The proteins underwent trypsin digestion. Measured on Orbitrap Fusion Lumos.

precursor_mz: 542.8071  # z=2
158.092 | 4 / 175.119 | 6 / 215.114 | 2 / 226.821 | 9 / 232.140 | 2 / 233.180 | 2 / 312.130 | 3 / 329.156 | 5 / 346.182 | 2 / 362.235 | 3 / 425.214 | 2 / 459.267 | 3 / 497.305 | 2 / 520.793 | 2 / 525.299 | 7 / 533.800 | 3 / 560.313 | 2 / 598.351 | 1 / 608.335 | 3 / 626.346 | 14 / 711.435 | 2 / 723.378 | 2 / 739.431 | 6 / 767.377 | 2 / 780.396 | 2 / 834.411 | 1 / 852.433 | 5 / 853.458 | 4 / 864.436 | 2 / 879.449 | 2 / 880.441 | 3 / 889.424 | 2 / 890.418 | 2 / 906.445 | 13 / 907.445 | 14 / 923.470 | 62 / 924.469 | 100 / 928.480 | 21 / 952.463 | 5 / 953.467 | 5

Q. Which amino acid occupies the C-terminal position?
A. Residue: arginine (R).

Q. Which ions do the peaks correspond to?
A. y_1 +R 175.119, y_2 +G 232.140, y_3 +N 346.182, y_4 +L 459.267, y_5 +T 560.313, y_6 +Y 723.378, b_1 +(tmtpro)-G 362.235, b_2 +Y 525.299, b_3 +T 626.346, b_4 +L 739.431, y_1-NH3 158.092, y_2-NH3 215.114, y_3-NH3 329.156, b_3-H2O 608.335, a_2 497.305, a_3 598.351, a_4 711.435, precursor-H2O^2 533.800

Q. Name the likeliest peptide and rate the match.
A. (tmtpro)-GYTLNGR 0.99

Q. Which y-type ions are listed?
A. y1, y2, y3, y4, y5 and y6.

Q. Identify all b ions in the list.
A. b1, b2, b3 and b4.